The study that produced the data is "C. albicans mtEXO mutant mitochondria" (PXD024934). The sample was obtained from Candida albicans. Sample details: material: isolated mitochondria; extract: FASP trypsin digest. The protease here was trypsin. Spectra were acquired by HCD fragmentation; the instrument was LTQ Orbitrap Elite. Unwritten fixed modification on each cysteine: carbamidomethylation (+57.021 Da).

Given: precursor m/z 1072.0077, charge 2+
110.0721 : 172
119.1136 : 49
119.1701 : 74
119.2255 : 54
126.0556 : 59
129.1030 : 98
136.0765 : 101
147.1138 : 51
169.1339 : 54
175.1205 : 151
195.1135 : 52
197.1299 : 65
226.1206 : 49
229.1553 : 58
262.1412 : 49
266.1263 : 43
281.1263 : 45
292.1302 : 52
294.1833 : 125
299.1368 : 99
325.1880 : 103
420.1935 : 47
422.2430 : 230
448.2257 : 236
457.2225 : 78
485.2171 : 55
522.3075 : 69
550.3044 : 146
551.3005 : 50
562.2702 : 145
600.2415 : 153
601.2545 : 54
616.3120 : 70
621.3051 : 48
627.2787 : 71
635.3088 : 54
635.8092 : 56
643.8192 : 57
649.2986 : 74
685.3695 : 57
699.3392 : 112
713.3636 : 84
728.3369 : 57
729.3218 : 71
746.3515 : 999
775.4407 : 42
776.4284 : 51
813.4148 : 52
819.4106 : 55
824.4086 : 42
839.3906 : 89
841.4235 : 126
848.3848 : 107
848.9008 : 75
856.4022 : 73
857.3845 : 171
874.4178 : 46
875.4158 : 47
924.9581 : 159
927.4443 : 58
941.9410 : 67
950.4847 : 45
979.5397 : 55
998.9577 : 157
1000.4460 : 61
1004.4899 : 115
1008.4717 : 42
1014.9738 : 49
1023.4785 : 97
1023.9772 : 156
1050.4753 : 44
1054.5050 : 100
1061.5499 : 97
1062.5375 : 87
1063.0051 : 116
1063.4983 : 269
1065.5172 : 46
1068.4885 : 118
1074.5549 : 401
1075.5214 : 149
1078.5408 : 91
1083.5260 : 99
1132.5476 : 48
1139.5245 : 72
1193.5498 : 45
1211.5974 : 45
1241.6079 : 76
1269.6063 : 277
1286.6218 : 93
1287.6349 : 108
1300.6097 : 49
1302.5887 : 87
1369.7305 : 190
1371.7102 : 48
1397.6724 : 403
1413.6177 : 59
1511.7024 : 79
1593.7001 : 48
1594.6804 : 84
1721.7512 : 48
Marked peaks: y(1) +K (147.11), y(2) +D (262.14), y(3) +W (448.23), y(4) +N (562.27), y(5) +S (649.30), y(6) +P (746.35), y(7) +Q (874.42), y(9) +GH (1068.49), y(10) +A (1139.52), y(11) +Y (1302.59), y(13) +YQ (1593.70), y(14) +Q (1721.75), y(17)++ +PVQ (1023.48), b(2) +PP (195.11), b(3) +V (294.18), b(4) +Q (422.24), b(5) +Q (550.30), b(6) +Y (713.36), b(7) +Q (841.42), b(8) +Y (1004.49), b(9) +A (1075.52), b(10) +G (1132.55), b(11) +H (1269.61), b(11)++ (635.31), b(12) +Q (1397.67), b(12)++ (699.34), b(17)++ (998.96), y(1)-H2O (129.10), y(6)-H2O (728.34), y(6)-NH3 (729.32), y(7)-H2O (856.40), y(7)-NH3 (857.38), y(9)-H2O (1050.48), y(12)-NH3 (1413.62), y(17)-NH3++ (1014.97), b(7)-NH3 (824.41), b(15)-H2O++ (839.39), a(5) (522.31), a(6) (685.37), a(11) (1241.61), precursor-H2O++ (1063.01), precursor-NH3++ (1063.50), internal PV-CO (169.13), internal PV (197.13), internal QP (226.12), internal HQ (266.13), internal PSN-H2O (281.13), internal QY (292.13), internal PSN (299.14), internal PVQ (325.19), internal QQY (420.19), internal PSNW (485.22), internal PSNWD (600.24), internal PVQQY (616.31), immonium H (110.07), immonium Y (136.08), b(11)++ isotope (635.81), y(7) isotope (875.42), y(17)++ isotope (1023.98)
Match: PPVQQYQYAGHQPSNWDK
Match confidence: firm
Mass error: +4.2 ppm; Explained intensity: 67%; Cleavages seen: 17 of 17; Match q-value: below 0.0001; Species: Candida albicans; Measured neutral mass: 2142.001 Da; Order taken from the database: none